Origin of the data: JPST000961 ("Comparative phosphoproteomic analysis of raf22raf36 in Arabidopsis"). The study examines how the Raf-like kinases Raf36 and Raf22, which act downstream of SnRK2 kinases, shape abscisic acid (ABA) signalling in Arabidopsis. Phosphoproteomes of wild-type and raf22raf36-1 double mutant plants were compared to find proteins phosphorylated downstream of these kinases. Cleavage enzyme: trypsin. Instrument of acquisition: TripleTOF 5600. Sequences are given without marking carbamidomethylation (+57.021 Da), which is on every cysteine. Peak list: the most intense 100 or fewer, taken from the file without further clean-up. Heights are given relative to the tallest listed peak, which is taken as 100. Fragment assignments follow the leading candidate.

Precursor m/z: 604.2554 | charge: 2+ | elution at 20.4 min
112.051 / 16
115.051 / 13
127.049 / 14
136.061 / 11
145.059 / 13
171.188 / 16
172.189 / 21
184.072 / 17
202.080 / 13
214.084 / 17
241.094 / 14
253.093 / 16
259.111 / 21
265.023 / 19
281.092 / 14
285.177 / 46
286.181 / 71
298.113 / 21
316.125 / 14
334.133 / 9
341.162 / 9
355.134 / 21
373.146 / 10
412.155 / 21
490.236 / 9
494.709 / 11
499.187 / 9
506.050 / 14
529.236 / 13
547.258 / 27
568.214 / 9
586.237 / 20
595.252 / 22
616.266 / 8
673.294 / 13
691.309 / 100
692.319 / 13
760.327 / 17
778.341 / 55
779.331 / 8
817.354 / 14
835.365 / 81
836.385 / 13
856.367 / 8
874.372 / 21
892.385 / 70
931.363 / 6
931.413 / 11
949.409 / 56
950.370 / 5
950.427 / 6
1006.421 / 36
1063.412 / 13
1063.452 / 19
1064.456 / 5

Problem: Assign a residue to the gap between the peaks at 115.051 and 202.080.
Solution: Between the peaks lies a gap of 87.029, matching serine (S), for which the residue mass is 87.032.

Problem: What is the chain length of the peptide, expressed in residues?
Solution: 17 residues.

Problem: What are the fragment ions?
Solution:
490.236	y6
778.341	y10
835.365	y11 +G
892.385	y12 +G
949.409	y13 +G
1006.421	y14 +G
115.051	b2 +GG
202.080	b3 +S
316.125	b5 +GG
373.146	b6 +G
494.709	b14++
145.059	y2-H2O
760.327	y10-H2O
817.354	y11-H2O
874.372	y12-H2O
184.072	b3-H2O
241.094	b4-H2O
298.113	b5-H2O
355.134	b6-H2O
412.155	b7-H2O
595.252	prec-H2O++

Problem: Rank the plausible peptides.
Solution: {"GGSGGGGGGSSGGRGSG": "99%"}

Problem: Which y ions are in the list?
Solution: y6, y10, y11, y12, y13 and y14.

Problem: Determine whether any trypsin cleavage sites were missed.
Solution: The peptide has 1, after R14.

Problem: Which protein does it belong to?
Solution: Keratin, type II cytoskeletal 1 (KRT1, P04264, Homo sapiens), residues 589 to 605.

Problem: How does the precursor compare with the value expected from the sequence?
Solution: The calculated value is m/z 604.2560, and the resulting error is -0.9 ppm.